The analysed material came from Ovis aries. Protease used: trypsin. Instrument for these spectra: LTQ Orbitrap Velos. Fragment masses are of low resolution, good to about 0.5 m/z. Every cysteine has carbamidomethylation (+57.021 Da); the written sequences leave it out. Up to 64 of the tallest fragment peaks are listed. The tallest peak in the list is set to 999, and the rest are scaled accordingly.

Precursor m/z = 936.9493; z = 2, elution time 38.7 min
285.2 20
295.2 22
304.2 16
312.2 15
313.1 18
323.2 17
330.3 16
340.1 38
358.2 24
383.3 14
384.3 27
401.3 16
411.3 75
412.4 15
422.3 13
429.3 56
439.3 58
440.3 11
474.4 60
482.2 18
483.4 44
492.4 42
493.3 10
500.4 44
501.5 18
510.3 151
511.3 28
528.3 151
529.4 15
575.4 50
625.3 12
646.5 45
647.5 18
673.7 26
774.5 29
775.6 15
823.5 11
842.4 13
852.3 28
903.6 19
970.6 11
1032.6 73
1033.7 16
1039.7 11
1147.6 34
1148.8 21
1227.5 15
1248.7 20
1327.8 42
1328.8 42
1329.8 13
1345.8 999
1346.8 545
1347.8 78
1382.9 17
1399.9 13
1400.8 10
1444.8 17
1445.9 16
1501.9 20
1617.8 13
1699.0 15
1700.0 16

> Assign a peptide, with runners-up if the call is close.
VASGGGVPTDEEQATGLER (confident, 99%)

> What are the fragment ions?
1345.8	y_12
1346.8	y_12 13C
510.3	b_7-H2O
528.3	b_7
411.3	b_6-H2O
1032.6	y_9
474.4	y_4
429.3	b_6
575.4	y_5
646.5	y_6
500.4	a_7
1327.8	y_12-H2O
1147.6	y_10
774.5	y_7
852.3	y_17 2+
673.7	y_12 2+
903.6	y_8
647.5	y_6 13C
1033.7	y_9 13C
304.2	y_2
775.6	y_7 13C
412.4	b_6-H2O 13C
529.4	b_7 13C